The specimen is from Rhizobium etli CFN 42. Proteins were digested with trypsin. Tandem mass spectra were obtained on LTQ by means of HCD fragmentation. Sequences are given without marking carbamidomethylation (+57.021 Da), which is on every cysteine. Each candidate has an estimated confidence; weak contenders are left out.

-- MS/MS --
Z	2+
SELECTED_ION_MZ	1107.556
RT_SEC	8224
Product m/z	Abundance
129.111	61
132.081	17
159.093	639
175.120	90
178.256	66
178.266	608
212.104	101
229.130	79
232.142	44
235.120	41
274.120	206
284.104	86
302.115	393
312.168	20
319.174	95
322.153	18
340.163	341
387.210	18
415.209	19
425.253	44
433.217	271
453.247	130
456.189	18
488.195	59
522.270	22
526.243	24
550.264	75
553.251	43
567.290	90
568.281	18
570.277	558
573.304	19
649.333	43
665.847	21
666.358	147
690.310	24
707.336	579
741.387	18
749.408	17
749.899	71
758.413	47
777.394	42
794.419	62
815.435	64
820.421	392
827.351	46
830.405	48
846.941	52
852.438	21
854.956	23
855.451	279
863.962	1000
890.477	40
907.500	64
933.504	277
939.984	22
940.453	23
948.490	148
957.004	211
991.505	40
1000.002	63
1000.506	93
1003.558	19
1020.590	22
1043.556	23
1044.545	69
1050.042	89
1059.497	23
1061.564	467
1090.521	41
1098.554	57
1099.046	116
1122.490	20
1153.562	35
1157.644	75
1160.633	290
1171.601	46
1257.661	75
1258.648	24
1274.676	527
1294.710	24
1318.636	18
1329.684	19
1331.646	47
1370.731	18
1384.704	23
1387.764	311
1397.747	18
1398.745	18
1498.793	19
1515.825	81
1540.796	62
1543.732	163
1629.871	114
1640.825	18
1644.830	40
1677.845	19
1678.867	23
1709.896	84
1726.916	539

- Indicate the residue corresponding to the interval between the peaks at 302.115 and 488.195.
  The difference is 186.080, which corresponds to tryptophan (W), residue mass 186.079.

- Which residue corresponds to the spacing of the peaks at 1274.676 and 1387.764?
  The gap equals 113.088 and corresponds to leucine or isoleucine (L/I), which has a residue mass of 113.084.

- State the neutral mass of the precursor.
  It is 2213.097 Da, since (m/z − 1.00728) × 2 gives that value.

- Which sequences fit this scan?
  1) DWWPNQLNVQILHHNSGR - high

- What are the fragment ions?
  175.120 y1, 232.142 y2, 319.174 y3, 433.217 y4, 570.277 y5, 707.336 y6, 820.421 y7, 933.504 y8, 1061.564 y9, 1160.633 y10, 1274.676 y11, 1387.764 y12, 1515.825 y13, 758.413 y13^2+, 1629.871 y14, 815.435 y14^2+, 1726.916 y15, 863.962 y15^2+, 957.004 y16^2+, 1050.042 y17^2+, 302.115 b2, 488.195 b3, 827.351 b6, 1644.830 b13, 415.209 y4-H2O, 553.251 y5-NH3, 690.310 y6-NH3, 1043.556 y9-H2O, 1044.545 y9-NH3, 1257.661 y11-NH3, 1370.731 y12-NH3, 1498.793 y13-NH3, 749.408 y13-H2O^2+, 749.899 y13-NH3^2+, 1709.896 y15-NH3, 854.956 y15-H2O^2+, 855.451 y15-NH3^2+, 948.490 y16-NH3^2+, 284.104 b2-H2O, 274.120 a2, 1098.554 precursor-H2O^2+, 1099.046 precursor-NH3^2+, 212.104 int. PN, 340.163 int. PNQ, 453.247 int. PNQL, 526.243 int. WPNQ, 567.290 int. PNQLN, 666.358 int. PNQLNV, 159.093 immonium W

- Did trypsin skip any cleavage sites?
  There are none.

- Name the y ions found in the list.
  y1, y2, y3, y4, y5, y6, y7, y8, y9, y10, y11, y12, y13, y14, y15, y16 and y17.